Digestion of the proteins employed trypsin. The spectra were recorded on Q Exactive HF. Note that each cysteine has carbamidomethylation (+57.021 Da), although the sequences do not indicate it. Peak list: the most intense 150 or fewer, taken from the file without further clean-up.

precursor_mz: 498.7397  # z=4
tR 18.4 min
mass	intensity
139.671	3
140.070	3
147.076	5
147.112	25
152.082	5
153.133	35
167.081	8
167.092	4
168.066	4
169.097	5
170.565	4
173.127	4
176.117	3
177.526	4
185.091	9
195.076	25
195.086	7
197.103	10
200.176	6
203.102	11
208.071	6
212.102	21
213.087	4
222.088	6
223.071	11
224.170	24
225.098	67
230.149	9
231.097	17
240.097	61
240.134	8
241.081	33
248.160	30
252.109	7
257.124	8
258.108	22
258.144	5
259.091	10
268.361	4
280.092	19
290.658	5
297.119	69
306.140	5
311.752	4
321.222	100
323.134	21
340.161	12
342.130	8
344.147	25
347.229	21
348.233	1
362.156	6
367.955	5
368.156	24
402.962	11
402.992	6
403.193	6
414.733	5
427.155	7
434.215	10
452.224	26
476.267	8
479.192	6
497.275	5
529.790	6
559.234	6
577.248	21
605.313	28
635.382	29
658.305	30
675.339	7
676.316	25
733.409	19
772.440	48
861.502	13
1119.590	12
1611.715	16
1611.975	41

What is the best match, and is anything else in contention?
EQGAQETEEEKKEEVTK - 99%

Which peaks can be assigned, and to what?
y1 (147.112), y2 (248.160), y3 (347.229), y4 (476.267), y5 (605.313), y6 (733.409), y7 (861.502), y9 (1119.590), y11(2+) (675.339), b2 (258.108), y2-18 (230.149), b2-18 (240.097), b2-17 (241.081), b3-18 (297.119), b4-18 (368.156), int. QGA (257.124), y3 M+1 (348.233)

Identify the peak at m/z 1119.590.
m/z 1119.590 is labelled y9, which refers to the last 9 residues (EEKKEEVTK), charge 1+.

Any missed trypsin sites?
2, located after K11 and K12.

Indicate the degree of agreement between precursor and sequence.
The theoretical value, m/z 498.7406, yields a relative error of -1.7 ppm.